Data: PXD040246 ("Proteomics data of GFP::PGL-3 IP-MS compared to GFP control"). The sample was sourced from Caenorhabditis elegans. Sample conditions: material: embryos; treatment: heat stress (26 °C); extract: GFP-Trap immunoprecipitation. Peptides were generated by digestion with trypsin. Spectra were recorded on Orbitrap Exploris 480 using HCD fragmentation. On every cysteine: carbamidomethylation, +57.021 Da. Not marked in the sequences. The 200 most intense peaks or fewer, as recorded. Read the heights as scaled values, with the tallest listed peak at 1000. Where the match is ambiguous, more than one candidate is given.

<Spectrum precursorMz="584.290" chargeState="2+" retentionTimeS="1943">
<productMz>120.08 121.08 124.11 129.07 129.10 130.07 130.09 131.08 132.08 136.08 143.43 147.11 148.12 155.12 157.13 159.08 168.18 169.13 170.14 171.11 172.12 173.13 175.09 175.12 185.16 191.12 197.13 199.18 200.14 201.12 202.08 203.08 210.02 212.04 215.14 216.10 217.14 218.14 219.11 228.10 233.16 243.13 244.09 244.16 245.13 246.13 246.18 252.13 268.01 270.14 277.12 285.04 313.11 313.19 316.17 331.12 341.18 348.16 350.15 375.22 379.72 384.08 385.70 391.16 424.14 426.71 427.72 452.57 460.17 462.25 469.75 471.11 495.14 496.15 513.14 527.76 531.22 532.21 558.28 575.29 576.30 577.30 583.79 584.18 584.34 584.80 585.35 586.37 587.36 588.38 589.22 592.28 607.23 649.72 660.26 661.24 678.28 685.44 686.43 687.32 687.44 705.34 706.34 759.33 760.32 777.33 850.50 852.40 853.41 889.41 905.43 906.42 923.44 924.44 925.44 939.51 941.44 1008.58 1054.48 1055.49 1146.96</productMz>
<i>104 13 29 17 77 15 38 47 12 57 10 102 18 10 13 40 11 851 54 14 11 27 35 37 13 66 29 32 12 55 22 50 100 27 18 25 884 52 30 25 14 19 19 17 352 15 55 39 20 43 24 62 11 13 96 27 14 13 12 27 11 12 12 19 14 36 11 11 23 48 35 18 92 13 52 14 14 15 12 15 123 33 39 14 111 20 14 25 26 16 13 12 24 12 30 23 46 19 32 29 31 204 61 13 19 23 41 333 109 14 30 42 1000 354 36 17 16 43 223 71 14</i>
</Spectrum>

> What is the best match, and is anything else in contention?
LMAFENSEVK (confidence 0.99)

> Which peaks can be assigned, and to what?
y1	147.11
y2	246.18
y3	375.22
y4	462.25
y5	576.30
y6	705.34
y7	852.40
y7 2+	426.71
y8	923.44
y9	1054.48
b2	245.13
b3	316.17
b5	592.28
y1-H2O	129.10
y1-NH3	130.09
y5-H2O	558.28
y6-H2O	687.32
y8-H2O	905.43
y8-NH3	906.42
a2	217.14
int(MA-CO)	175.09
int(AF-CO)	191.12
int(NS)	202.08
int(MA)	203.08
int(EN-CO)	216.10
int(AF)	219.11
int(EN)	244.09
int(FE)	277.12
int(ENS-H2O)	313.11
int(ENS)	331.12
int(AFE)	348.16
int(MAF)	350.15
int(FEN)	391.16
Imm-F	120.08
Imm-F 13C	121.08
y1 13C	148.12
a2 13C	218.14
b2 13C	246.13
y5 13C	577.30
y6 13C	706.34
y7 13C	853.41
y8 13C	924.44
y8 13C2	925.44
y9 13C	1055.49

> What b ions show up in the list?
b2, b3 and b5.

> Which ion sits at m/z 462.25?
m/z 462.25 = y4; the last 4 residues (SEVK), charge 1+.

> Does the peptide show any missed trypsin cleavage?
None.